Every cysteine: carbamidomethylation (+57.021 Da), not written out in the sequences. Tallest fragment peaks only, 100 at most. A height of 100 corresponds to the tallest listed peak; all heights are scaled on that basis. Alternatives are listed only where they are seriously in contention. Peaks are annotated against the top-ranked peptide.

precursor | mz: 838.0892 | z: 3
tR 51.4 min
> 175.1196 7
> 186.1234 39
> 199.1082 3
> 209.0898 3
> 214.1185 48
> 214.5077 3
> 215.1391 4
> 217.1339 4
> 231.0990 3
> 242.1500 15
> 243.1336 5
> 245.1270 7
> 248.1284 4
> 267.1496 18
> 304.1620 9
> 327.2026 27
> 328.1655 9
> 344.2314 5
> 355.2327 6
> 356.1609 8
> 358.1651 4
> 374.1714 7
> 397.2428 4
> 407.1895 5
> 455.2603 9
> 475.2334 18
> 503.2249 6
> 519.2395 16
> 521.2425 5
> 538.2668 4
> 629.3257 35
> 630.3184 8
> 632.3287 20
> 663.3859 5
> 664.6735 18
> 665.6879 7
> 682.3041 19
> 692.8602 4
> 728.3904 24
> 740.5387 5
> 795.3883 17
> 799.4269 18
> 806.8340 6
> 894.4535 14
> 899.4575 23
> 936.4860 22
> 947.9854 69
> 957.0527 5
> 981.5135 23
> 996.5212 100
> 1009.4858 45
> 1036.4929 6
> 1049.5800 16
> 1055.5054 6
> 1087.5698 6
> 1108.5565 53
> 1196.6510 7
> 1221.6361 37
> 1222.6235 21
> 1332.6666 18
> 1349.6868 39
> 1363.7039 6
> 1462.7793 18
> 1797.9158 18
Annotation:
- 175.1196: y_1 +R
- 304.1620: y_2 +E
- 629.3257: y_5 +PVE
- 728.3904: y_6 +V
- 799.4269: y_7 +A
- 936.4860: y_8 +H
- 1049.5800: y_9 +I
- 1196.6510: y_10 +F
- 1797.9158: y_15
- 899.4575: y_15^2
- 947.9854: y_16^2 +P
- 996.5212: y_17^2 +P
- 374.1714: b_3 +EPF
- 521.2425: b_4 +F
- 209.0898: b_2-H2O
- 356.1609: b_3-H2O
- 503.2249: b_4-H2O
- 199.1082: a_2
Assignment: EPFFPPPEEFVFIHAVPVEER (99%)
Precursor mass error: -0.7 ppm
Matched intensity: 37%
Protein match: Heterogeneous nuclear ribonucleoprotein U-like protein 2 (HNRNPUL2, Q1KMD3)
Protein's organism: Homo sapiens
Precursor neutral mass: 2511.246 Da
Order not shown by the fragments: E1-F3, P7-V11, P17-E19
Probably co-isolated: NVIQLVDVLYNEEK, charge 2, m/z 838.45; its peaks: b_2 214.1185, b_3 327.2026, b_4 455.2603, y_4 519.2395, y_5 682.3041, y_6 795.3883, y_7 894.4535, y_8 1009.4858, y_9 1108.5565, y_10 1221.6361, y_11 1349.6868, y_12 1462.7793

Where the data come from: Organism of origin: Homo sapiens. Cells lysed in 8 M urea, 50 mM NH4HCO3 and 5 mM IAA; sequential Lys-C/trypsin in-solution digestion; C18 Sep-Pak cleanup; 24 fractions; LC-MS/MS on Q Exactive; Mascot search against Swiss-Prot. The sample: run type: fraction series; strain: Hep3B; material: cells; health: hepatocellular carcinoma; method: Q Exactive, data-dependent LC-MS/MS; fraction: fraction 9. The method of fragmentation was HCD.